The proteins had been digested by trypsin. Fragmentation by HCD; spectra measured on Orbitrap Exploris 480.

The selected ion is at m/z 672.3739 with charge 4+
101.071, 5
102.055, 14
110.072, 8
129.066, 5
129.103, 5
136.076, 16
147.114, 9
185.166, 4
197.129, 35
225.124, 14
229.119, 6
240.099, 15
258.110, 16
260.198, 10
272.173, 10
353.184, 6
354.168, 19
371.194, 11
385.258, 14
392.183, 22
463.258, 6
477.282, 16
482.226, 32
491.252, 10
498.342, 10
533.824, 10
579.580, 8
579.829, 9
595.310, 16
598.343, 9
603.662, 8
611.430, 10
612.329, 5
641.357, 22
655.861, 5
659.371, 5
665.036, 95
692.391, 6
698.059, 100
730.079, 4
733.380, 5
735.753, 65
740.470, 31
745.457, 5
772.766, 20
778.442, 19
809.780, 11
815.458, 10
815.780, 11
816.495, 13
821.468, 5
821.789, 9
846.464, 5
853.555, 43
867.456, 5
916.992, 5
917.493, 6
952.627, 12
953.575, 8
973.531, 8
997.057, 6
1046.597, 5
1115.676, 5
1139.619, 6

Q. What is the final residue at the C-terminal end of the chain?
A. K, that is, lysine.

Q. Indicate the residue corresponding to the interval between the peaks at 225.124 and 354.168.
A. That is a gap of 129.044, so it matches glutamate (E) (residue mass 129.043).

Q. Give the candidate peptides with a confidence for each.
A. [Gln->pyro-Glu]-QIEQLVALQRVDDEIHAIRSELK
P(correct): 99%

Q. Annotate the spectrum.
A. 101.071 is imm(Q), 102.055 is imm(E), 110.072 is imm(H), 129.103 is y1-H2O, 147.114 is y1, 197.129 is a2, 225.124 is b2, 240.099 is internal-EQ-H2O, 258.110 is internal-EQ, 260.198 is y2, 353.184 is internal-IEQ-H2O, 354.168 is b3, 371.194 is internal-IEQ, 477.282 is y8(2+), 482.226 is b4, 533.824 is y9(2+), 595.310 is b5, 598.343 is y10(2+), 603.662 is y15(3+), 641.357 is y16(3+), 655.861 is y11(2+), 665.036 is y17(3+), 698.059 is y18(3+), 735.753 is y19(3+), 745.457 is y6, 778.442 is y20(3+), 816.495 is y7, 867.456 is b15(2+), 997.057 is y17(2+)
Apparently also in the isolation window: LDYVIEILLPR, 2+, precursor 672.40. Ions: 229.119 is b2, 272.173 is y2, 385.258 is y3, 392.183 is b3, 491.252 is b4, 498.342 is y4, 611.430 is y5, 733.380 is b6, 740.470 is y6, 846.464 is b7, 853.555 is y7, 952.627 is y8